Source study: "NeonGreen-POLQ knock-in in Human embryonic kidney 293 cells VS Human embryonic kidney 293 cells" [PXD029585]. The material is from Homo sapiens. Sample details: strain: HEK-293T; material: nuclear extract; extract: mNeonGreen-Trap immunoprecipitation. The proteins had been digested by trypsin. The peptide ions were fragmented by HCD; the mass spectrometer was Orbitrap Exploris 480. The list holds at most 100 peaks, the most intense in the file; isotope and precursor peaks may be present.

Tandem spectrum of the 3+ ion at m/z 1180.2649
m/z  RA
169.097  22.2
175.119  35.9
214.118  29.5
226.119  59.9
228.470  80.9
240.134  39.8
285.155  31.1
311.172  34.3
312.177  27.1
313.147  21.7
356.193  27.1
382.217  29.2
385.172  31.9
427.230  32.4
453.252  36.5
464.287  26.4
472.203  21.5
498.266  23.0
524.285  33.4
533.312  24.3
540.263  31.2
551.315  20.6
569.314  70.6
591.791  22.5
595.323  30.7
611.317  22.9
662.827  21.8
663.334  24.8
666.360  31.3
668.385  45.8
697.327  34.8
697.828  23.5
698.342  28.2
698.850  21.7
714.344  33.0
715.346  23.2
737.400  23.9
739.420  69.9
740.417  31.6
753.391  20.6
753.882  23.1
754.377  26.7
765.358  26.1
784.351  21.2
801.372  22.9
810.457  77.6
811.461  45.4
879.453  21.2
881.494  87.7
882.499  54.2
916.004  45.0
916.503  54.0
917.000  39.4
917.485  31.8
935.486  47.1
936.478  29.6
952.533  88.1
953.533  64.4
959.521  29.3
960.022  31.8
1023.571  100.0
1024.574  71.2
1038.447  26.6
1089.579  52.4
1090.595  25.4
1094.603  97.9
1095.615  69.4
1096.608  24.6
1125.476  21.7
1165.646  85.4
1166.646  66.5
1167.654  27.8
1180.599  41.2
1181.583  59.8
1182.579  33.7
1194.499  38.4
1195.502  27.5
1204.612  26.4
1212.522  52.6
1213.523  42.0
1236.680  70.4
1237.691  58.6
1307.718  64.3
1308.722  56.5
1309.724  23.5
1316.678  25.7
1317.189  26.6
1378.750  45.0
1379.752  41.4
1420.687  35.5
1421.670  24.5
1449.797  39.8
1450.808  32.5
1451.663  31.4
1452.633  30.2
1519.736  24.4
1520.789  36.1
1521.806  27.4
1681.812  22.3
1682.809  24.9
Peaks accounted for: 879.45 is y8, 1089.58 is y10 +PL, 1204.61 is y11 +D, 1420.69 is y13 +DT, 1519.74 is y14 +V, 697.33 is b13^2, 753.88 is b14^2 +L, 697.83 is b13^2 iso1
Interpretation: LSTNGTHEILDPDLVVSDLVDTDPLQDTLSSTK - probable, 90%
Molecular formula: C151H248N38O59 | Monoisotopic mass: 3537.7574 Da | Mass error: +4.4 ppm | Share of listed intensity explained: 6% | Bond coverage: 7 of 32 | From protein: PHD finger protein 20 (PHF20, Q9BVI0) | Organism: Homo sapiens | Measured neutral mass: 3537.773 Da | Order taken from the database: L1-D13, V15-L19, D21-T22, P24-L25, Q26-K33